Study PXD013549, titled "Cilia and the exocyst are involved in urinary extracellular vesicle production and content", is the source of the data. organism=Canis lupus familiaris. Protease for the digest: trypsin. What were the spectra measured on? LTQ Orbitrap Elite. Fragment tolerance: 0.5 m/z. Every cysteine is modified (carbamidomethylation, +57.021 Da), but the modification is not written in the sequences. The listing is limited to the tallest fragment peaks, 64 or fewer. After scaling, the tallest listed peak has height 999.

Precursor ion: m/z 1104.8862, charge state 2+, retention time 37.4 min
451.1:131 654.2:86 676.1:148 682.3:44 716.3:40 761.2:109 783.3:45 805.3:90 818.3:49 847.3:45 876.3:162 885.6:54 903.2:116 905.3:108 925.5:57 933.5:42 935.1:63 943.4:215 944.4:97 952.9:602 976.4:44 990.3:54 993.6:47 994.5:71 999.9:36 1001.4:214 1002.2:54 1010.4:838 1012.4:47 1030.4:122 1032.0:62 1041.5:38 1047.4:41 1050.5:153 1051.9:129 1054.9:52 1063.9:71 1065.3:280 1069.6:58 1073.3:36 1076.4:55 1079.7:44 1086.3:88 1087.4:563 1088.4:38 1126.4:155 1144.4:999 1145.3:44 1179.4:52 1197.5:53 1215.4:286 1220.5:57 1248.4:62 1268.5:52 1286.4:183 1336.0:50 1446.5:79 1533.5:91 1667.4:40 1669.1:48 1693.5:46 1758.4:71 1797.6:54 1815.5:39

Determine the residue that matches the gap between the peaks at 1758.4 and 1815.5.
The difference is 57.1, which corresponds to glycine (G), residue mass 57.0.

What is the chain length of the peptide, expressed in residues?
The peptide is 20 residues long.

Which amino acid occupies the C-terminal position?
Lysine, written K.

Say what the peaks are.
451.1  y4
676.1  b5
682.3  y6
783.3  y7
847.3  y16²⁺
905.3  b7-H2O
943.4  y8
944.4  y8 M+1
952.9  y18²⁺
976.4  b8-H2O
1001.4  y19-H2O²⁺
1010.4  y19²⁺
1012.4  y9-H2O
1030.4  y9
1047.4  b9-H2O
1065.3  b9
1087.4  y10
1088.4  y10 M+1
1126.4  y11-H2O
1144.4  y11
1145.3  y11 M+1
1179.4  b11
1197.5  y12-H2O
1215.4  y12
1248.4  b12-H2O
1268.5  y13-H2O
1286.4  y13
1446.5  y14
1533.5  y15
1693.5  y16
1758.4  b16
1797.6  b17-H2O
1815.5  b17

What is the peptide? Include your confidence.
* [Acetyl]-M[Oxidation]DPNCSCAAGGSCTCAGSCK [0.99]

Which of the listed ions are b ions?
b5, b9, b11, b16 and b17.

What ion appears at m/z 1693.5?
The ion observed at m/z 1693.5 is y16. It represents the last 16 residues (CSCAAGGSCTCAGSCK), charge 1+.

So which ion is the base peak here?
That peak, m/z 1144.4, is y11: the last 11 residues (GGSCTCAGSCK), charge 1+.

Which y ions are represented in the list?
y4, y6, y7, y8, y9, y10, y11, y12, y13, y14, y15, y16, y18 and y19.